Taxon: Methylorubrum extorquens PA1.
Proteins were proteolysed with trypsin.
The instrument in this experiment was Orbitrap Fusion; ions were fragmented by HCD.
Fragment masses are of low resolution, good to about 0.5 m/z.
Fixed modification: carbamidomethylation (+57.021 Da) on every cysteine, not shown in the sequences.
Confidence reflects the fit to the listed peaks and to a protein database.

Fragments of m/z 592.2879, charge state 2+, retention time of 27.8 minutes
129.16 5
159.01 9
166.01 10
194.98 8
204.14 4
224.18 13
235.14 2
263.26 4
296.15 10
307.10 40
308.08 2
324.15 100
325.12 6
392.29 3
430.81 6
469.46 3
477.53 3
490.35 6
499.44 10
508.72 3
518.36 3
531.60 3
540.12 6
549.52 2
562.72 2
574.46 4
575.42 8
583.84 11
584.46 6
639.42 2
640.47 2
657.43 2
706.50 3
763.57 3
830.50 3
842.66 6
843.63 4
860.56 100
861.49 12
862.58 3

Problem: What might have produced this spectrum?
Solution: WHPGTNVGMGK 99%

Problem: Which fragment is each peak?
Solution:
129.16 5 y1-H2O
159.01 9 n/a
166.01 10 n/a
194.98 8 n/a
204.14 4 y2
224.18 13 n/a
235.14 2 n/a
263.26 4 n/a
296.15 10 a2
307.10 40 n/a
308.08 2 n/a
324.15 100 b2
325.12 6 n/a
392.29 3 y4
430.81 6 y9²⁺
469.46 3 n/a
477.53 3 n/a
490.35 6 n/a
499.44 10 y10²⁺
508.72 3 n/a
518.36 3 n/a
531.60 3 n/a
540.12 6 n/a
549.52 2 n/a
562.72 2 n/a
574.46 4 n/a
575.42 8 n/a
583.84 11 n/a
584.46 6 n/a
639.42 2 n/a
640.47 2 n/a
657.43 2 n/a
706.50 3 y7
763.57 3 y8
830.50 3 n/a
842.66 6 n/a
843.63 4 n/a
860.56 100 y9
861.49 12 y9 iso1
862.58 3 n/a

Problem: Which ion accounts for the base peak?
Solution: Assignment for m/z 860.56: y9, i.e. the last 9 residues (PGTNVGMGK), charge 1+.